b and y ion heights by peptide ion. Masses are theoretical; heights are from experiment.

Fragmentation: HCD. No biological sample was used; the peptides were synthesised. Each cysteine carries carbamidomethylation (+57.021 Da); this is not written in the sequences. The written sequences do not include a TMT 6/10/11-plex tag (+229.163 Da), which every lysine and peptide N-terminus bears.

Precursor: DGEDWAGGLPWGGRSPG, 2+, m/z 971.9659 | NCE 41
<pre>
mz: 173.092 abundance: 27 id: y(2)
mz: 260.124 abundance: 9 id: y(3)
mz: 345.197 abundance: 33 id: b(1)
mz: 402.219 abundance: 12 id: b(2)
mz: 416.225 abundance: 4 id: y(4)
mz: 473.247 abundance: 4 id: y(5)
mz: 530.268 abundance: 11 id: y(6)
mz: 531.261 abundance: 23 id: b(3)
mz: 646.288 abundance: 100 id: b(4)
mz: 716.347 abundance: 3 id: y(7)
mz: 813.400 abundance: 24 id: y(8)
mz: 832.367 abundance: 16 id: b(5)
mz: 842.407 abundance: 3 id: b(14)++
mz: 903.405 abundance: 11 id: b(6)
mz: 926.484 abundance: 4 id: y(9)
mz: 960.426 abundance: 10 id: b(7)
mz: 983.506 abundance: 4 id: y(10)
mz: 1017.448 abundance: 36 id: b(8)
mz: 1040.527 abundance: 8 id: y(11)
mz: 1111.564 abundance: 8 id: y(12)
mz: 1130.532 abundance: 11 id: b(9)
mz: 1297.644 abundance: 21 id: y(13)
mz: 1412.671 abundance: 3 id: y(14)
mz: 1598.735 abundance: 5 id: y(16)
</pre>

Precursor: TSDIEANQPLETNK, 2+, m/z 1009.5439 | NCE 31
<pre>
mz: 331.218 abundance: 8 id: b(1)
mz: 376.276 abundance: 17 id: y(1)
mz: 418.250 abundance: 6 id: b(2)
mz: 490.319 abundance: 13 id: y(2)
mz: 533.277 abundance: 59 id: b(3)
mz: 591.366 abundance: 36 id: y(3)
mz: 646.361 abundance: 17 id: b(4)
mz: 720.409 abundance: 16 id: y(4)
mz: 775.404 abundance: 43 id: b(5)
mz: 833.493 abundance: 4 id: y(5)
mz: 846.441 abundance: 23 id: b(6)
mz: 930.546 abundance: 100 id: y(6)
mz: 960.484 abundance: 30 id: b(7)
mz: 1058.604 abundance: 20 id: y(7)
mz: 1088.542 abundance: 70 id: b(8)
mz: 1172.647 abundance: 17 id: y(8)
mz: 1243.684 abundance: 32 id: y(9)
mz: 1298.679 abundance: 8 id: b(10)
mz: 1372.727 abundance: 18 id: y(10)
mz: 1427.722 abundance: 16 id: b(11)
mz: 1485.811 abundance: 31 id: y(11)
mz: 1528.769 abundance: 7 id: b(12)
mz: 1600.838 abundance: 4 id: y(12)
mz: 1642.812 abundance: 8 id: b(13)
mz: 1687.870 abundance: 8 id: y(13)
</pre>

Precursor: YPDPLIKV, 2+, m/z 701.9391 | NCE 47
<pre>
mz: 393.234 abundance: 100 id: b(1)
mz: 475.344 abundance: 60 id: y(2)
mz: 490.286 abundance: 4 id: b(2)
mz: 588.428 abundance: 28 id: y(3)
mz: 605.313 abundance: 60 id: b(3)
mz: 701.512 abundance: 8 id: y(4)
mz: 702.366 abundance: 3 id: b(4)
mz: 798.565 abundance: 33 id: y(5)
mz: 815.450 abundance: 6 id: b(5)
mz: 913.592 abundance: 2 id: y(6)
mz: 928.534 abundance: 1 id: b(6)
mz: 1010.645 abundance: 3 id: y(7)
</pre>

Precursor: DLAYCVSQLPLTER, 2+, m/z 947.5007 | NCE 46
<pre>
mz: 175.119 abundance: 33 id: y(1)
mz: 304.162 abundance: 5 id: y(2)
mz: 345.197 abundance: 100 id: b(1)
mz: 405.209 abundance: 3 id: y(3)
mz: 458.281 abundance: 38 id: b(2)
mz: 518.293 abundance: 2 id: y(4)
mz: 529.318 abundance: 45 id: b(3)
mz: 615.346 abundance: 9 id: y(5)
mz: 692.382 abundance: 21 id: b(4)
mz: 728.430 abundance: 2 id: y(6)
mz: 852.412 abundance: 12 id: b(5)
mz: 943.521 abundance: 2 id: y(8)
mz: 951.481 abundance: 3 id: b(6)
mz: 1038.513 abundance: 2 id: b(7)
mz: 1042.589 abundance: 1 id: y(9)
</pre>

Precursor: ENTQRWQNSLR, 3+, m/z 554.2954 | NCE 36
<pre>
mz: 175.119 abundance: 100 id: y(1)
mz: 288.203 abundance: 7 id: y(2)
mz: 359.213 abundance: 18 id: b(1)
mz: 375.235 abundance: 13 id: y(3)
mz: 402.212 abundance: 3 id: y(6)++
mz: 429.735 abundance: 31 id: b(5)++
mz: 473.256 abundance: 28 id: b(2)
mz: 480.262 abundance: 4 id: y(7)++
mz: 489.278 abundance: 31 id: y(4)
mz: 522.775 abundance: 8 id: b(6)++
mz: 544.291 abundance: 16 id: y(8)++
mz: 574.303 abundance: 24 id: b(3)
mz: 586.804 abundance: 30 id: b(7)++
mz: 594.815 abundance: 9 id: y(9)++
mz: 617.337 abundance: 40 id: y(5)
mz: 643.826 abundance: 56 id: b(8)++
mz: 651.837 abundance: 29 id: y(10)++
mz: 687.342 abundance: 79 id: b(9)++
mz: 702.362 abundance: 15 id: b(4)
mz: 743.884 abundance: 39 id: b(10)++
mz: 803.416 abundance: 59 id: y(6)
mz: 858.463 abundance: 1 id: b(5)
mz: 1172.601 abundance: 2 id: b(7)
mz: 1286.644 abundance: 2 id: b(8)
mz: 1302.666 abundance: 3 id: y(10)
</pre>

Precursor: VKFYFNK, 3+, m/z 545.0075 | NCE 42
<pre>
mz: 329.239 abundance: 84 id: b(1)
mz: 343.752 abundance: 60 id: b(2)++
mz: 376.276 abundance: 89 id: y(1)
mz: 417.286 abundance: 57 id: b(3)++
mz: 490.319 abundance: 91 id: y(2)
mz: 498.818 abundance: 55 id: b(4)++
mz: 572.352 abundance: 21 id: b(5)++
mz: 629.373 abundance: 23 id: b(6)++
mz: 637.387 abundance: 100 id: y(3)
mz: 652.892 abundance: 61 id: y(6)++
mz: 686.497 abundance: 21 id: b(2)
mz: 800.450 abundance: 55 id: y(4)
mz: 833.565 abundance: 14 id: b(3)
mz: 947.519 abundance: 48 id: y(5)
mz: 996.628 abundance: 11 id: b(4)
mz: 1257.740 abundance: 5 id: b(6)
mz: 1304.777 abundance: 7 id: y(6)
</pre>

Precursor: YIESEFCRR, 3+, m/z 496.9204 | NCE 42
<pre>
mz: 166.114 abundance: 3 id: y(2)++
mz: 175.119 abundance: 72 id: y(1)
mz: 246.129 abundance: 4 id: y(3)++
mz: 319.663 abundance: 40 id: y(4)++
mz: 331.220 abundance: 3 id: y(2)
mz: 384.185 abundance: 2 id: y(5)++
mz: 393.234 abundance: 100 id: b(1)
mz: 427.701 abundance: 34 id: y(6)++
mz: 492.222 abundance: 6 id: y(7)++
mz: 506.318 abundance: 54 id: b(2)
mz: 548.764 abundance: 11 id: y(8)++
mz: 635.360 abundance: 35 id: b(3)
mz: 638.319 abundance: 2 id: y(4)
mz: 657.821 abundance: 5 id: b(8)++
mz: 722.392 abundance: 13 id: b(4)
mz: 851.435 abundance: 8 id: b(5)
mz: 854.394 abundance: 1 id: y(6)
mz: 983.436 abundance: 1 id: y(7)
mz: 998.503 abundance: 1 id: b(6)
</pre>

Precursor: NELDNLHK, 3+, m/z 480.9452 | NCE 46
<pre>
mz: 257.171 abundance: 28 id: y(2)++
mz: 344.213 abundance: 38 id: b(1)
mz: 376.276 abundance: 100 id: y(1)
mz: 473.256 abundance: 86 id: b(2)
mz: 513.335 abundance: 37 id: y(2)
mz: 586.340 abundance: 18 id: b(3)
mz: 626.419 abundance: 2 id: y(3)
mz: 701.367 abundance: 76 id: b(4)
mz: 815.410 abundance: 23 id: b(5)
mz: 928.494 abundance: 1 id: b(6)
</pre>

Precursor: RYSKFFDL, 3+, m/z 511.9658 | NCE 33
<pre>
mz: 132.102 abundance: 75 id: y(1)
mz: 193.639 abundance: 50 id: b(1)++
mz: 247.129 abundance: 100 id: y(2)
mz: 497.316 abundance: 25 id: b(4)++
mz: 570.850 abundance: 50 id: b(5)++
mz: 636.367 abundance: 75 id: b(3)
mz: 644.384 abundance: 25 id: b(6)++
mz: 701.898 abundance: 25 id: b(7)++
</pre>

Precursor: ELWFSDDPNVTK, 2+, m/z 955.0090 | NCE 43
<pre>
mz: 359.213 abundance: 100 id: b(1)
mz: 376.276 abundance: 29 id: y(1)
mz: 472.297 abundance: 62 id: b(2)
mz: 477.323 abundance: 30 id: y(2)
mz: 576.392 abundance: 8 id: y(3)
mz: 658.376 abundance: 29 id: b(3)
mz: 690.435 abundance: 4 id: y(4)
mz: 787.488 abundance: 41 id: y(5)
mz: 805.445 abundance: 8 id: b(4)
mz: 892.477 abundance: 3 id: b(5)
mz: 902.514 abundance: 4 id: y(6)
mz: 1007.504 abundance: 8 id: b(6)
mz: 1017.541 abundance: 1 id: y(7)
mz: 1104.573 abundance: 4 id: y(8)
mz: 1122.531 abundance: 16 id: b(7)
mz: 1251.642 abundance: 2 id: y(9)
mz: 1333.626 abundance: 2 id: b(9)
</pre>

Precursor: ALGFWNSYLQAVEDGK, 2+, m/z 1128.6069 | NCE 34
<pre>
mz: 301.207 abundance: 36 id: b(1)
mz: 376.276 abundance: 21 id: y(1)
mz: 414.291 abundance: 30 id: b(2)
mz: 433.297 abundance: 100 id: y(2)
mz: 471.313 abundance: 27 id: b(3)
mz: 548.324 abundance: 17 id: y(3)
mz: 618.381 abundance: 40 id: b(4)
mz: 677.367 abundance: 28 id: y(4)
mz: 776.435 abundance: 26 id: y(5)
mz: 804.461 abundance: 20 id: b(5)
mz: 847.472 abundance: 29 id: y(6)
mz: 918.503 abundance: 20 id: b(6)
mz: 975.531 abundance: 16 id: y(7)
mz: 1005.536 abundance: 13 id: b(7)
mz: 1088.615 abundance: 16 id: y(8)
mz: 1168.599 abundance: 14 id: b(8)
mz: 1251.678 abundance: 14 id: y(9)
mz: 1281.683 abundance: 12 id: b(9)
mz: 1338.710 abundance: 14 id: y(10)
mz: 1409.741 abundance: 16 id: b(10)
mz: 1452.753 abundance: 15 id: y(11)
mz: 1480.779 abundance: 10 id: b(11)
mz: 1638.833 abundance: 10 id: y(12)
</pre>

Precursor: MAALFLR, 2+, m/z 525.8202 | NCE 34
<pre>
mz: 175.119 abundance: 95 id: y(1)
mz: 288.203 abundance: 7 id: y(2)
mz: 361.211 abundance: 23 id: b(1)
mz: 432.248 abundance: 15 id: b(2)
mz: 435.271 abundance: 4 id: y(3)
mz: 503.285 abundance: 45 id: b(3)
mz: 548.355 abundance: 4 id: y(4)
mz: 616.369 abundance: 100 id: b(4)
mz: 619.393 abundance: 10 id: y(5)
mz: 690.430 abundance: 33 id: y(6)
mz: 763.437 abundance: 97 id: b(5)
mz: 876.521 abundance: 27 id: b(6)
</pre>

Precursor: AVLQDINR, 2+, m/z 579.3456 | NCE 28
<pre>
mz: 175.119 abundance: 32 id: y(1)
mz: 289.162 abundance: 5 id: y(2)
mz: 301.207 abundance: 22 id: b(1)
mz: 400.276 abundance: 21 id: b(2)
mz: 402.246 abundance: 100 id: y(3)
mz: 513.360 abundance: 14 id: b(3)
mz: 517.273 abundance: 3 id: y(4)
mz: 641.418 abundance: 9 id: b(4)
mz: 645.331 abundance: 4 id: y(5)
mz: 756.445 abundance: 68 id: b(5)
mz: 758.416 abundance: 10 id: y(6)
mz: 857.484 abundance: 9 id: y(7)
mz: 869.529 abundance: 8 id: b(6)
mz: 983.572 abundance: 8 id: b(7)
</pre>

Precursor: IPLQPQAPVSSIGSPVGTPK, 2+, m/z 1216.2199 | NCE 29
<pre>
mz: 343.254 abundance: 94 id: b(1)
mz: 376.276 abundance: 4 id: y(1)
mz: 440.307 abundance: 3 id: b(2)
mz: 473.328 abundance: 90 id: y(2)
mz: 553.391 abundance: 20 id: b(3)
mz: 574.376 abundance: 9 id: y(3)
mz: 631.398 abundance: 34 id: y(4)
mz: 681.450 abundance: 100 id: b(4)
mz: 727.924 abundance: 2 id: y(13)++
mz: 730.466 abundance: 1 id: y(5)
mz: 763.443 abundance: 3 id: y(14)++
mz: 778.502 abundance: 2 id: b(5)
mz: 827.519 abundance: 49 id: y(6)
mz: 875.999 abundance: 41 id: y(16)++
mz: 906.561 abundance: 15 id: b(6)
mz: 914.551 abundance: 12 id: y(7)
mz: 940.028 abundance: 3 id: y(17)++
mz: 971.572 abundance: 37 id: y(8)
mz: 977.598 abundance: 42 id: b(7)
mz: 1045.096 abundance: 63 id: y(19)++
mz: 1084.656 abundance: 10 id: y(9)
mz: 1171.688 abundance: 10 id: y(10)
mz: 1173.719 abundance: 10 id: b(9)
mz: 1258.720 abundance: 16 id: y(11)
mz: 1347.783 abundance: 5 id: b(11)
mz: 1357.789 abundance: 2 id: y(12)
mz: 1454.842 abundance: 65 id: y(13)
mz: 1460.867 abundance: 10 id: b(12)
mz: 1517.889 abundance: 5 id: b(13)
mz: 1525.879 abundance: 16 id: y(14)
mz: 1604.921 abundance: 18 id: b(14)
mz: 1653.937 abundance: 4 id: y(15)
mz: 1750.990 abundance: 77 id: y(16)
mz: 1801.042 abundance: 9 id: b(16)
mz: 1858.064 abundance: 2 id: b(17)
mz: 1879.049 abundance: 4 id: y(17)
mz: 1959.111 abundance: 14 id: b(18)
</pre>